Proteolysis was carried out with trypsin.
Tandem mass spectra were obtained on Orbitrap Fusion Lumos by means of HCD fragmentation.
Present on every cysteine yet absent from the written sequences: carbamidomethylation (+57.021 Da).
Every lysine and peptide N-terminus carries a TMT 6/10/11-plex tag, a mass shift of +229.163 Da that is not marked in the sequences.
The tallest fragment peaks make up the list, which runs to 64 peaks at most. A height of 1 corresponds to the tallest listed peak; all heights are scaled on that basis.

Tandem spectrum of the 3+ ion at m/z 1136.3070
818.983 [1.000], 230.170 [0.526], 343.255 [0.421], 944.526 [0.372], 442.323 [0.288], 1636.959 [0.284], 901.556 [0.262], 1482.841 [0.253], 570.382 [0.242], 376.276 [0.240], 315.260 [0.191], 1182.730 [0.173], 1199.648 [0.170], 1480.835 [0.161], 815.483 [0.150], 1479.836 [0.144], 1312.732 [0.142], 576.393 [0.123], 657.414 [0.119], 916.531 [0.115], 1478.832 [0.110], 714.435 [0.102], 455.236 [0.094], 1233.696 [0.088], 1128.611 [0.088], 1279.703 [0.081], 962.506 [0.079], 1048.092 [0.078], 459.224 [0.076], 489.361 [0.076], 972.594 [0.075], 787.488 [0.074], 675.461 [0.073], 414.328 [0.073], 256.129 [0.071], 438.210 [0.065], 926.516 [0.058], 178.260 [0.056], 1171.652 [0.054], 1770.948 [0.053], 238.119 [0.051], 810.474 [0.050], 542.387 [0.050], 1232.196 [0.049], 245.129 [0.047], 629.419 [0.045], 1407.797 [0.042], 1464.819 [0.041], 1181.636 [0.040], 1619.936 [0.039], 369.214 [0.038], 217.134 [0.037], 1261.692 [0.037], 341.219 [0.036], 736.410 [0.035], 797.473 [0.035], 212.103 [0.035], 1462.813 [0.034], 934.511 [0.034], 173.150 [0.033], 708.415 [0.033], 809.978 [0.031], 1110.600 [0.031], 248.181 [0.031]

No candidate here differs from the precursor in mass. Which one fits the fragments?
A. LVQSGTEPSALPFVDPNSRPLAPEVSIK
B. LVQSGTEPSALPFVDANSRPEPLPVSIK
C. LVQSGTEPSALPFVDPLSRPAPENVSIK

A fits best.

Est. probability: 0.99
Assignments: 376.276 y1, 489.361 y2, 576.393 y3, 675.461 y4, 901.556 y6, 972.594 y7, 1182.730 y9, 1636.959 y13, 818.983 y13 2+, 1048.092 y17 2+, 1232.196 y21 2+, 343.255 b1, 442.323 b2, 570.382 b3, 657.414 b4, 714.435 b5, 815.483 b6, 944.526 b7, 1128.611 b9, 1199.648 b10, 1312.732 b11, 1770.948 b15, 1619.936 y13-NH3, 809.978 y13-H2O 2+, 810.474 y13-NH3 2+, 797.473 b6-H2O, 926.516 b7-H2O, 1110.600 b9-H2O, 1181.636 b10-H2O, 315.260 a1, 414.328 a2, 542.387 a3, 629.419 a4, 787.488 a6, 916.531 a7, 1171.652 a10, 212.103 internal PN, 217.134 internal PF-CO, 238.119 internal PSA-H2O, 245.129 internal PF, 256.129 internal PSA, 369.214 internal PSAL, 455.236 internal PNSR, 459.224 internal PFVD, 230.170 cleaved tag